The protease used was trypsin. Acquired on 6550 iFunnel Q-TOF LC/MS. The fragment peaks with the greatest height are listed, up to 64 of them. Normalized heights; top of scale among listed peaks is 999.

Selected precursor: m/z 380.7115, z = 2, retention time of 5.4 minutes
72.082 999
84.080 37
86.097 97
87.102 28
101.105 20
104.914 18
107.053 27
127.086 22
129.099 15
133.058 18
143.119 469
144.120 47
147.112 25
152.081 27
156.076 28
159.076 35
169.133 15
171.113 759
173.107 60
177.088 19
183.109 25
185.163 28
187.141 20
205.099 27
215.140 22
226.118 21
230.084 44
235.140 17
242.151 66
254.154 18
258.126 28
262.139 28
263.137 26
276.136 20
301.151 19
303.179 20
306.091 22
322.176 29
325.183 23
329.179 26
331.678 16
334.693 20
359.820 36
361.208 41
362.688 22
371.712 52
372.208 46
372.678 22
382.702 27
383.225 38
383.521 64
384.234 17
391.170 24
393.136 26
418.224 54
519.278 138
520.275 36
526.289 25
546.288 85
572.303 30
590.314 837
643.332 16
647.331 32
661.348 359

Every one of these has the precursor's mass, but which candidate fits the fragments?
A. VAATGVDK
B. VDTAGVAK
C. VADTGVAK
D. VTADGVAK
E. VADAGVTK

The peptide is VAATGVDK (A). In terms of matched b and y ions, the counts are 9 for A, 2 for B, 4 for C, 2 for D and 4 for E.

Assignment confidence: 99%
Ions assigned: 72.082 -> immonium V, 84.080 -> immonium K-NH3, 143.119 -> a_2, 147.112 -> y_1, 159.076 -> int TG, 171.113 -> b_2, 242.151 -> b_3, 262.139 -> y_2, 301.151 -> int AATG, 322.176 -> y_7-H2O++, 325.183 -> b_4-H2O, 329.179 -> int ATGV, 361.208 -> y_3, 371.712 -> precursor-H2O++, 418.224 -> y_4, 519.278 -> y_5, 572.303 -> y_6-H2O, 590.314 -> y_6, 643.332 -> y_7-H2O, 661.348 -> y_7